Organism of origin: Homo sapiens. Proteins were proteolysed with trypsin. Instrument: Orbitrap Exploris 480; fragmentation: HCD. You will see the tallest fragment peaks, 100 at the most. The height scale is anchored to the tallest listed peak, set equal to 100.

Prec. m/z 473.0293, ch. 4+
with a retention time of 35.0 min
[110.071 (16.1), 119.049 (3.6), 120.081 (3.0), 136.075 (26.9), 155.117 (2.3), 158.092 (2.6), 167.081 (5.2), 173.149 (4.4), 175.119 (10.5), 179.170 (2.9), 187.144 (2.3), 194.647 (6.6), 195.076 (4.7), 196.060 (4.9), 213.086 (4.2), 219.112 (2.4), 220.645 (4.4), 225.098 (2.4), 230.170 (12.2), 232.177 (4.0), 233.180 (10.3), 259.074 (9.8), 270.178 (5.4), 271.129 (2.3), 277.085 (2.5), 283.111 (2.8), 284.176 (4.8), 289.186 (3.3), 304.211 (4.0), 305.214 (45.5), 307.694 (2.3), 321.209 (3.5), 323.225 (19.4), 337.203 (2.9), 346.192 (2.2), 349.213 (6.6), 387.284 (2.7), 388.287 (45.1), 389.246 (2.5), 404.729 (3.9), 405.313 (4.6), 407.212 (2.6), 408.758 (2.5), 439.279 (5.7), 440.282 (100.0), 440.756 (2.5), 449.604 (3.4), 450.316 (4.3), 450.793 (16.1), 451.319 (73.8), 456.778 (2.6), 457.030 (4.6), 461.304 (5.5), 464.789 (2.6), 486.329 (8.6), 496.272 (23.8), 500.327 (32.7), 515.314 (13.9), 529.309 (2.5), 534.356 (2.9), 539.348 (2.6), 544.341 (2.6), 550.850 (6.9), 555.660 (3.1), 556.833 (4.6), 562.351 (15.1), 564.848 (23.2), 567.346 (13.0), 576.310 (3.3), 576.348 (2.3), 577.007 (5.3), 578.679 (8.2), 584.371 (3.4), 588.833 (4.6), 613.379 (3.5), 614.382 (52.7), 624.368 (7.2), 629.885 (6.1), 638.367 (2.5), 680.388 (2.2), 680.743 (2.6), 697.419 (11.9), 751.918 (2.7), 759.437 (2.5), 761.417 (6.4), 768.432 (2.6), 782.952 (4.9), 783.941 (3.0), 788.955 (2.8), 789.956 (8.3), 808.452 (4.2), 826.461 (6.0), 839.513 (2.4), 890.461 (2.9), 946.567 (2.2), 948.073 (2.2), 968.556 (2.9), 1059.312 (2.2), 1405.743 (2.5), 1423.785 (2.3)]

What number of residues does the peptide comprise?
It has 7 residues.

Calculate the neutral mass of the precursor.
Applying (m/z − 1.00728) × 4 yields 1888.088 Da.

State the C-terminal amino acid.
Lysine, K.

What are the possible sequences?
(tmtpro)-VYK(tmtpro)EM(ox)YK(tmtpro) - almost certain

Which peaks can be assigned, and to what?
451.319 (y1), 614.382 (y2), 305.214 (cleaved tag), 500.327 (b3++), 136.075 (Y immonium), 564.848 (b4++), 567.346 (b2), 697.419 (y3-CH4SO), 761.417 (y3), 826.461 (y4-CH4SO), 457.030 (precursor-CH4SO++++), 890.461 (y4), 539.348 (a2), 638.367 (b5++), 307.694 (y2++)

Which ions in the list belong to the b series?
b2, b3, b4 and b5.

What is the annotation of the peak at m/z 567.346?
The peak at m/z 567.346 is the ion b2, which here means the first 2 residues (VY), charge 1+.

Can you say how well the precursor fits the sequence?
Against the calculated m/z of 473.0310, the error is -3.6 ppm.

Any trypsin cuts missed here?
Yes, 1: after K3.